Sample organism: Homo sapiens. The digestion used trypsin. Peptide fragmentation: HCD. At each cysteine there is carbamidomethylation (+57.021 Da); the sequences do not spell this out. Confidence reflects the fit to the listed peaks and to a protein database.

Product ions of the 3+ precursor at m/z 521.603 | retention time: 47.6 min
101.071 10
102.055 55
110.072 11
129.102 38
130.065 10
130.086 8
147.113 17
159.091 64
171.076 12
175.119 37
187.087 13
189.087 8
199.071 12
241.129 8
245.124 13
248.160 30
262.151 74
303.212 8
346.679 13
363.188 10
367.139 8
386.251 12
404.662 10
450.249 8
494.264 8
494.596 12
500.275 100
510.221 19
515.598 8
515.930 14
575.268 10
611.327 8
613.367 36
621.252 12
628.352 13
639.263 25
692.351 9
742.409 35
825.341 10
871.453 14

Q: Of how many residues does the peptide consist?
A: The peptide has 12 residues.

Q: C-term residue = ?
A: It is arginine (R).

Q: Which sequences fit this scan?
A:
  TRLELEENQM[Oxidation]KR (prob. 99%)

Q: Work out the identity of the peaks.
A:
175.119	y1
303.212	y2
450.249	y3
692.351	y5
346.679	y5++
613.367	b5
742.409	b6
871.453	b7
386.251	y3-CH4SO
628.352	y5-CH4SO
241.129	b2-NH3
515.598	precursor-H2O+++
515.930	precursor-NH3+++
101.071	Q immonium
102.055	E immonium

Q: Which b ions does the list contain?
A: b5, b6 and b7.

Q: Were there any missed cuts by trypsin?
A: Uncut after R2 and K11; total 2.

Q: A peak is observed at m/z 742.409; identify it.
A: m/z 742.409 represents b6, namely the first 6 residues (TRLELE), charge 1+.

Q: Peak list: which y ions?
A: y1, y2, y3 and y5.